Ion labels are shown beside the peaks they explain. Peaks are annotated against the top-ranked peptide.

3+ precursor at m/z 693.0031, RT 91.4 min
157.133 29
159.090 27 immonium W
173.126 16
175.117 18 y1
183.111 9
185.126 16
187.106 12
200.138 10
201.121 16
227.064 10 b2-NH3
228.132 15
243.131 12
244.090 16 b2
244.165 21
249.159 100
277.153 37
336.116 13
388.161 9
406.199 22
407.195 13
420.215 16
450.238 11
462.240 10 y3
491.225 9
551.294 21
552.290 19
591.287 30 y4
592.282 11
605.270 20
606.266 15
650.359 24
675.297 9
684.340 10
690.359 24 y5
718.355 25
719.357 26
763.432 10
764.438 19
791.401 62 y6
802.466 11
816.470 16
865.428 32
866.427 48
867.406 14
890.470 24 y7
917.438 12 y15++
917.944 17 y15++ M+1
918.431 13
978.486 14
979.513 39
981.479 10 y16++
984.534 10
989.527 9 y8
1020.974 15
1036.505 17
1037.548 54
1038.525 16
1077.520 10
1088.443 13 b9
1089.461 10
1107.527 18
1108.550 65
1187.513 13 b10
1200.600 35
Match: DQGQSWKEEVVTVETWR
Reliability: very strong, 99%
Elemental formula: C91H137N25O31
Mass error: -1.8 ppm
Intensity explained: 22%
Cleavages seen: 9 of 16

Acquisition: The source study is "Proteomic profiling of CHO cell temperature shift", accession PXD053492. The sample material stems from Cricetulus griseus. Experimental condition: strain: CHO-K1 (monoclonal antibody producing); material: cells; medium: SFM-II; treatment: temperature shift to 31 °C. Proteins were proteolysed with trypsin. Instrument: Orbitrap Eclipse, HCD.